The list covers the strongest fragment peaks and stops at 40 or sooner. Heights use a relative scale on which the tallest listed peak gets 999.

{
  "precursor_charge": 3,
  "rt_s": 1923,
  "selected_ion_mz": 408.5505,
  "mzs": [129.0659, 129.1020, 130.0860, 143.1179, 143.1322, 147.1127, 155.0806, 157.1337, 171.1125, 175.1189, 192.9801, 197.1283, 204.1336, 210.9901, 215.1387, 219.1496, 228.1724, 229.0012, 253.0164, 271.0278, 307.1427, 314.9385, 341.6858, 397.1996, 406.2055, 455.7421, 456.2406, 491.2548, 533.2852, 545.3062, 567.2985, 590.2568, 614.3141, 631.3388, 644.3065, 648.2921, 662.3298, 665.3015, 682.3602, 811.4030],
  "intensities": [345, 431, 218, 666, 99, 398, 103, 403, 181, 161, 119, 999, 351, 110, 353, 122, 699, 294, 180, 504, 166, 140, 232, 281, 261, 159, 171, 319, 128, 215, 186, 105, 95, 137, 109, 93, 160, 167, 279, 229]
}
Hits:
1) EIAVEHNNLGK 99%
Formula: C52H86N16O18; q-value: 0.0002; From protein: Semaphorin-6D (SEMA6D, Q8NFY4); Residues: 239-249; Protein's organism: Homo sapiens; Neutral mass: 1222.630 Da; Order taken from the database: E1-I2, N8-L9
Labelled peaks: 147.1127 -> y(1) +K | 204.1336 -> y(2) +G | 545.3062 -> y(5) +NNL | 682.3602 -> y(6) +H | 341.6858 -> y(6)^2 | 811.4030 -> y(7) +E | 406.2055 -> y(7)^2 | 455.7421 -> y(8)^2 +V | 491.2548 -> y(9)^2 +A | 397.1996 -> b(7)^2 | 129.1020 -> y(1)-H2O | 130.0860 -> y(1)-NH3 | 215.1387 -> a(2) | 456.2406 -> y(8)^2 M+1

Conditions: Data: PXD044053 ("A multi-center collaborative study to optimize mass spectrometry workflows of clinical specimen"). Sample: Homo sapiens. Cleavage enzyme: trypsin. Dissociation method: HCD.